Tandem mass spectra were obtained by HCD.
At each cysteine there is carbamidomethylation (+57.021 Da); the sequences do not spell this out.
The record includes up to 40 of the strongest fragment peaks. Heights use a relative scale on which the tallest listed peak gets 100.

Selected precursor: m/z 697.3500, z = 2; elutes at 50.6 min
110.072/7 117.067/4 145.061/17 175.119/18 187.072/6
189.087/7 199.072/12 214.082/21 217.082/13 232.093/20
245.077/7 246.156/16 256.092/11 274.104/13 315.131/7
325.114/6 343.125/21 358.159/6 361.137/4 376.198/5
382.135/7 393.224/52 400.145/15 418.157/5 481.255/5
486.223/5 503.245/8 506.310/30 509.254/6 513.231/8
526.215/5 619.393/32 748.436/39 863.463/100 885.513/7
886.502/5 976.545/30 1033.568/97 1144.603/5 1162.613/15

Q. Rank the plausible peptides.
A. SGSEGLDELIFAR (confident, 99%)

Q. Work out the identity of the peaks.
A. {"a2": 117.067, "b2": 145.061, "y1": 175.119, "internal EG": 187.072, "internal SE-CO": 189.087, "internal SE-H2O": 199.072, "b3-H2O": 214.082, "internal SE": 217.082, "b3": 232.093, "internal DE": 245.077, "y2": 246.156, "internal GSE-H2O": 256.092, "internal GSE": 274.104, "b4-H2O": 343.125, "internal LDE": 358.159, "b4": 361.137, "y3-NH3": 376.198, "y3": 393.224, "b5-H2O": 400.145, "b5": 418.157, "y4": 506.310, "b6-H2O": 513.231, "y5": 619.393, "y6": 748.436, "y7": 863.463, "y8": 976.545, "y9": 1033.568, "y10-H2O": 1144.603, "y10": 1162.613}

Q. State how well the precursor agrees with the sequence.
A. From the calculated m/z, 697.3515, an error of -2.2 ppm follows.

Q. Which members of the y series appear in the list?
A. y1, y2, y3, y4, y5, y6, y7, y8, y9 and y10.

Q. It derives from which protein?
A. Cytosolic non-specific dipeptidase (CNDP2, Q96KP4), residues 168 to 180.